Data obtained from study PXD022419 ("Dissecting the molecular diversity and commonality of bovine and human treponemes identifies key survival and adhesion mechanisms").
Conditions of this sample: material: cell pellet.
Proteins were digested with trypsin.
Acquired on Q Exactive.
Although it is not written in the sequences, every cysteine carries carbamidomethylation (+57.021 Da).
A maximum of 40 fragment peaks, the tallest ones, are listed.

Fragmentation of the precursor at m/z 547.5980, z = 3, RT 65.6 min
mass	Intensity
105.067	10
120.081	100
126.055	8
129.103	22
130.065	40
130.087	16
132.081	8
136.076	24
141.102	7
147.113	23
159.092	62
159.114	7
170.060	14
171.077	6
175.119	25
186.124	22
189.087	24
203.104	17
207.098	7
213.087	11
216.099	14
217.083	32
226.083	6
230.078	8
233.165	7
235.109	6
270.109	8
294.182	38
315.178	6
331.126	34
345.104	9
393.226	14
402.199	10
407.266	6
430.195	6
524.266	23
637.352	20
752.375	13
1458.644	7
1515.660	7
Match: SQLDSGFGPDLMFAR
Certainty: high
Modified residues: none
Intensity explained: 30%
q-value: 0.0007
Protein: Probable sugar-binding periplasmic protein (HMPREF9195_01802, A0AA87TFX1)
Position in protein: 85-99
Residues the ladder does not order: S1-Q2, L3-P9, F13-A14
Explained peaks:
175.119 y1
393.226 y3
524.266 y4
637.352 y5
752.375 y6
216.099 b2
270.109 internal GPD
120.081 F immonium